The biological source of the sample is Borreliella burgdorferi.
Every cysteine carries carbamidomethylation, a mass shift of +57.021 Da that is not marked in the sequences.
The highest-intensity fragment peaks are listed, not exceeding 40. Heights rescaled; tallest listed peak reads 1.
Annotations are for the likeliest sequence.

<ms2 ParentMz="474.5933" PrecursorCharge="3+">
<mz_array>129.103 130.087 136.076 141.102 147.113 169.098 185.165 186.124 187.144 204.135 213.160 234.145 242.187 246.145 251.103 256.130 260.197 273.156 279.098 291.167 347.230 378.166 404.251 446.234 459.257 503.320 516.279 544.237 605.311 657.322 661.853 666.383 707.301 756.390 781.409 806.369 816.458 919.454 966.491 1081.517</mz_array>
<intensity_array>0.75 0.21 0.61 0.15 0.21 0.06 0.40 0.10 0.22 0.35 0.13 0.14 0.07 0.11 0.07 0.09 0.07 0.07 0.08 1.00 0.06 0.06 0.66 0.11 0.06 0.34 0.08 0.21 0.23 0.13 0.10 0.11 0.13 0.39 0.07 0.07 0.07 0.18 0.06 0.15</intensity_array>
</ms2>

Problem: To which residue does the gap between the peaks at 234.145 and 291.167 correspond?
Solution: Delta = 57.022; match: glycine (G) (residue mass 57.021).

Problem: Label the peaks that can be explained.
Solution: {"y1 +K": 147.113, "y2 +S": 234.145, "y3 +G": 291.167, "y4 +L": 404.251, "y5^2 +S": 246.145, "y12^2": 605.311, "y13^2 +L": 661.853, "b2 +VL": 213.160, "y1-18": 129.103, "y1-17": 130.087, "y3-18": 273.156, "a2": 185.165}

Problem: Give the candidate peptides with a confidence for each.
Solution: VLSDKGM[Oxidation]ALSLGSK - confident

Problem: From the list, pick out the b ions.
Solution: b2.

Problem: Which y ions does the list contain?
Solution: y1, y2, y3, y4, y5, y12 and y13.